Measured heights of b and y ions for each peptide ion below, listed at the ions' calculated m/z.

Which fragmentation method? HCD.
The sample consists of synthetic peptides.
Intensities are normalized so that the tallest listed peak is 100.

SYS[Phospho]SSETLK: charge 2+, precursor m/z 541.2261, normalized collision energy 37
147.11 ... 100 y1
251.10 ... 76 b2
260.20 ... 47 y2
361.24 ... 55 y3
490.29 ... 21 y4
577.32 ... 46 y5
664.35 ... 51 y6
831.35 ... 25 y7

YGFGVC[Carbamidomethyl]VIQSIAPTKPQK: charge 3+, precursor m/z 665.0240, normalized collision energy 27
147.11 ... 5 y1
221.09 ... 39 b2
275.17 ... 1 y2
301.19 ... 1 y5^2
349.71 ... 26 y6^2
368.16 ... 11 b3
372.22 ... 32 y3
385.23 ... 16 y7^2
425.18 ... 10 b4
441.77 ... 2 y8^2
485.29 ... 5 y9^2
500.32 ... 4 y4
524.25 ... 18 b5
549.32 ... 9 y10^2
601.37 ... 4 y5
605.86 ... 13 y11^2
655.40 ... 11 y12^2
684.28 ... 5 b6
698.42 ... 100 y6
735.41 ... 75 y13^2
769.46 ... 63 y7
783.35 ... 13 b7
784.95 ... 22 y14^2
813.46 ... 89 y15^2
882.54 ... 13 y8
886.99 ... 40 y16^2
896.43 ... 9 b8
915.50 ... 60 y17^2
969.57 ... 27 y9
1024.49 ... 4 b9
1097.63 ... 13 y10
1111.52 ... 10 b10
1210.72 ... 9 y11
1309.78 ... 1 y12
1469.81 ... 1 y13

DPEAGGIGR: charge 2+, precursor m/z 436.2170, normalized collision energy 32
175.12 ... 6 y1
213.09 ... 31 b2
230.14 ... 1 y5^2
232.14 ... 12 y2
342.13 ... 33 b3
345.22 ... 4 y3
378.70 ... 17 y8^2
402.25 ... 16 y4
413.17 ... 4 b4
459.27 ... 83 y5
530.30 ... 100 y6
659.35 ... 60 y7

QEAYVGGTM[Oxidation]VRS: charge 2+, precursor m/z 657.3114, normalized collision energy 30
258.11 ... 29 b2
262.15 ... 4 y2
329.15 ... 26 b3
411.71 ... 4 y8^2
492.21 ... 11 b4
508.25 ... 4 y4
604.79 ... 3 b11^2
609.30 ... 3 y5
648.30 ... 90 b6
666.32 ... 14 y6
723.35 ... 100 y7
822.41 ... 50 y8
985.48 ... 18 y9
1056.51 ... 26 y10